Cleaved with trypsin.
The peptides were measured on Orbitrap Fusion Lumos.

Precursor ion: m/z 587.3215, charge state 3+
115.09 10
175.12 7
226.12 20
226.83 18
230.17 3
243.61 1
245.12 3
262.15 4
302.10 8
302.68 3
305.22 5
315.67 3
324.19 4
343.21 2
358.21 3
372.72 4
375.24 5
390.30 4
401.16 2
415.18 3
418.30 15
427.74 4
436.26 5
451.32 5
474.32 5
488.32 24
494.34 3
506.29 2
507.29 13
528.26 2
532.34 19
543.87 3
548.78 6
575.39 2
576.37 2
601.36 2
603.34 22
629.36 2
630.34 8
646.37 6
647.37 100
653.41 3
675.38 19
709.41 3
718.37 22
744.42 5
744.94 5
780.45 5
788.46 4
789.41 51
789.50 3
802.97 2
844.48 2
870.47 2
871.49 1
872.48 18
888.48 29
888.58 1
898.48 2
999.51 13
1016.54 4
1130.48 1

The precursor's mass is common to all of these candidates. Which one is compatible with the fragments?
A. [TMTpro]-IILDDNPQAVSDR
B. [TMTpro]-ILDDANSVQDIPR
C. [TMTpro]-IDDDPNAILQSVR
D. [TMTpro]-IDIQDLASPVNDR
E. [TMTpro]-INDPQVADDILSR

Option E. Matched b and y ions per candidate: 2 for A, 3 for B, 2 for C, 2 for D and 14 for E.

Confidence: 99%
Labelled peaks:
y1 175.12
int(PQ) 226.12
y2-NH3 245.12
y2 262.15
int(ADD) 302.10
whole tag 305.22
y3-NH3 358.21
y3 375.24
a1 390.30
int(VADD) 401.16
int(ADDI) 415.18
b1 418.30
y4 488.32
b2 532.34
y10-NH3 2+ 548.78
y5 603.34
b3-H2O 629.36
b3-NH3 630.34
b3 647.37
y6 718.37
b4 744.42
y7 789.41
a5 844.48
y8-H2O 870.47
b5 872.48
y8 888.48
y9-NH3 999.51
y9 1016.54